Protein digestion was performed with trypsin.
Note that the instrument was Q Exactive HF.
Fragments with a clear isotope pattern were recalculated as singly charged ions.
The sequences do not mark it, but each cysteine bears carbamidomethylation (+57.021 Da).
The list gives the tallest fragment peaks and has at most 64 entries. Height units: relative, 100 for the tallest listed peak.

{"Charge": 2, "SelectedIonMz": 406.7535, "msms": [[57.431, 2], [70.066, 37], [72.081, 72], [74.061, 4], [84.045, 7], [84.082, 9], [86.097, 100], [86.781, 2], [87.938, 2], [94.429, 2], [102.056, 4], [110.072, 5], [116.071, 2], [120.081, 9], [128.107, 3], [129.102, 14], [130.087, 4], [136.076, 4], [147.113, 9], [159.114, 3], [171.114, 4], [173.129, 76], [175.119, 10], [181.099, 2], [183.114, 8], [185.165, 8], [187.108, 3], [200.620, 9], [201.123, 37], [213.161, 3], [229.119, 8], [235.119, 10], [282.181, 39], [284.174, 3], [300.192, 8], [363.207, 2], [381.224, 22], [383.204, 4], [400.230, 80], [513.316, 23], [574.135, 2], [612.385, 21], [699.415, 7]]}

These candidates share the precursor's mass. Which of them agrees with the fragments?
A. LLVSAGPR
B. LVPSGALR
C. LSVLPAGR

The peptide is LSVLPAGR (C).

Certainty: 99%
Identified fragments:
Imm-L/I 86.097
y4 400.230
a2 173.129
Imm-V 72.081
b3-H2O 282.181
Imm-P 70.066
b2 201.123
y5 513.316
y6 612.385
y1 175.119
y4^2 200.620
b3 300.192
int VL-CO 185.165
b2-H2O 183.114
y7 699.415
y4-NH3 383.204
int SV-CO 159.114
int VL 213.161
int SV 187.108